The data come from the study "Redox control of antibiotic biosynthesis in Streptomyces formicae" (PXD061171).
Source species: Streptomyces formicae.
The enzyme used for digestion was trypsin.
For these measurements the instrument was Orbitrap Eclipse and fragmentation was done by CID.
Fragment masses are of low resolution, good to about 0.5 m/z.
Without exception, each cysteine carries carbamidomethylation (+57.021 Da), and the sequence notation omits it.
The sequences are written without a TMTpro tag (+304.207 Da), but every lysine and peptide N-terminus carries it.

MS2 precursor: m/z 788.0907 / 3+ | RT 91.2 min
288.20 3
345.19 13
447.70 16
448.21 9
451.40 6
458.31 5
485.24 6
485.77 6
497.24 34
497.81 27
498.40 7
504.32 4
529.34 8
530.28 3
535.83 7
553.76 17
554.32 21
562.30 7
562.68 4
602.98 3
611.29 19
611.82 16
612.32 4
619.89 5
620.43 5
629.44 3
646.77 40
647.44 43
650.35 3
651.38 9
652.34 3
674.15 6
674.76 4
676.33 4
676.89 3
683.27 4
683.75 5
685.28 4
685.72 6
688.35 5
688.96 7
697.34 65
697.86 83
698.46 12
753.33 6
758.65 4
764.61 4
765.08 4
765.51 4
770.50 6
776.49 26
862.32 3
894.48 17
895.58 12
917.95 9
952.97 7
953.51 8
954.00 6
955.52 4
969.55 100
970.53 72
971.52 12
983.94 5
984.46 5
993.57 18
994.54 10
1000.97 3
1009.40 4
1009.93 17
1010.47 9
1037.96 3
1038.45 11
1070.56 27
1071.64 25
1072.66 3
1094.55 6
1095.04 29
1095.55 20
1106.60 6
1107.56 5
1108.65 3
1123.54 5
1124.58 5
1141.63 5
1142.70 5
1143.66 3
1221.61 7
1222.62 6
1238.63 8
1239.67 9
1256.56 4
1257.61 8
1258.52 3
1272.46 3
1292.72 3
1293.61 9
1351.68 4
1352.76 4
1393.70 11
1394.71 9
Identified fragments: 288.20 -> y2, 345.19 -> y3, 458.31 -> y4, 529.34 -> y5, 969.55 -> y9, 485.24 -> y9²⁺, 1070.56 -> y10, 535.83 -> y10²⁺, 1141.63 -> y11, 1256.56 -> y12, 504.32 -> b2, 651.38 -> b3, 894.48 -> b5, 447.70 -> b5²⁺, 993.57 -> b6, 497.24 -> b6²⁺, 1106.60 -> b7, 1221.61 -> b8, 1292.72 -> b9, 646.77 -> b9²⁺, 1393.70 -> b10, 697.86 -> b10²⁺, 917.95 -> b14²⁺, 952.97 -> b15²⁺, 1009.93 -> b16²⁺, 1038.45 -> b17²⁺, 1095.04 -> b18²⁺, 1238.63 -> y12-H2O, 1239.67 -> y12-NH3, 611.29 -> b8²⁺ or y6-NH3, 530.28 -> y5 M+1, 652.34 -> b3 M+1, 895.58 -> b5 M+1, 970.53 -> y9 M+1, 994.54 -> b6 M+1, 1107.56 -> b7 M+1, 1222.62 -> b8 M+1, 1394.71 -> b10 M+1
Proposed sequence: QAFNEVLDATPDEVALGIR (confidence 0.99)
Mods: only the fixed ones | Calculated monoisotopic mass: 2361.2501 Da | Precursor mass error: +0.1 ppm | Matched intensity: 55% | Backbone bonds with an ion: 13 of 18 | From protein: Putative secreted protein (KY5_6592c, A0A291QIJ2) | Location: 69-87 | Observed mass: 2361.250 Da